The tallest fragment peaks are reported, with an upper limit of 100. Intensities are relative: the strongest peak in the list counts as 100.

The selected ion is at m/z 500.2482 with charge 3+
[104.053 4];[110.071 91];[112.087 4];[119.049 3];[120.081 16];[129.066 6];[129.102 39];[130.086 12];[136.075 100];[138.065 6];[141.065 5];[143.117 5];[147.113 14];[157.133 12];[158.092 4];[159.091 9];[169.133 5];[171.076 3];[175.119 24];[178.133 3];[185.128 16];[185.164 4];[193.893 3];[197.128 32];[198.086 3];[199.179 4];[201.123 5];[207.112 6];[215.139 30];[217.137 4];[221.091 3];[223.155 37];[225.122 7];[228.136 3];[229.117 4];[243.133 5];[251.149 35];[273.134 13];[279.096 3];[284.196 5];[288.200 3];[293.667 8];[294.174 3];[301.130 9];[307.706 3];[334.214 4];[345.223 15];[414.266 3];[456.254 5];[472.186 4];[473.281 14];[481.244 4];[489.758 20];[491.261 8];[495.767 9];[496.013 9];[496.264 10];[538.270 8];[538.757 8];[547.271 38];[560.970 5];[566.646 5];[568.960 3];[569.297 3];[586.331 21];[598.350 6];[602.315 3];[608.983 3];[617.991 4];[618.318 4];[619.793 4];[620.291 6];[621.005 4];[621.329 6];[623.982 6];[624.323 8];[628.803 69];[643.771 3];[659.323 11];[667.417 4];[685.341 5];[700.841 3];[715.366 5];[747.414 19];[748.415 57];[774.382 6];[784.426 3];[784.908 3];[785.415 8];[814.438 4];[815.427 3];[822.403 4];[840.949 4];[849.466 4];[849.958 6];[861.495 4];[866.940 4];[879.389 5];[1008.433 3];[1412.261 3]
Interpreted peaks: y1 +R (175.119) | y2 +L (288.200) | y3 +G (345.223) | y4 +Q (473.281) | y7 +YGE (822.403) | y8 2+ +R (489.758) | y9 2+ +D (547.271) | y10 2+ +Y (628.803) | y11 2+ +L (685.341) | b2 +EL (243.133) | y1-NH3 (158.092) | y4-NH3 (456.254) | y8-NH3 2+ (481.244) | y9-H2O 2+ (538.270) | y9-NH3 2+ (538.757) | y10-H2O 2+ (619.793) | y10-NH3 2+ (620.291) | b2-H2O (225.122) | b7-H2O (879.389) | b8-H2O (1008.433) | a2 (215.139) | imm. R-NH3 (112.087) | imm. Y (136.075)
Top hit: ELYDRYGEQGLR
Posterior probability: 0.99
Alternative assignments: none in contention
Modifications: none; Chemical formula: C65H99N19O22; Monoisotopic mass: 1497.7212 Da; Mass error: +1.0 ppm; Bond coverage: 9 of 11; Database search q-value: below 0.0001; Source protein: DnaJ homolog subfamily A member 2 (DNAJA2, O60884); Protein positions: 64-75; Organism: Homo sapiens; Observed mass: 1497.723 Da

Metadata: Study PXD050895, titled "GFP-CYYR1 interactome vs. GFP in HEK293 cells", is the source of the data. The sample is from Homo sapiens. Sample conditions: strain: HEK293; material: cell lysate; extract: GFP-Trap affinity pull-down. Proteins were cut into peptides with trypsin. Data were collected with HCD fragmentation on Q Exactive HF-X.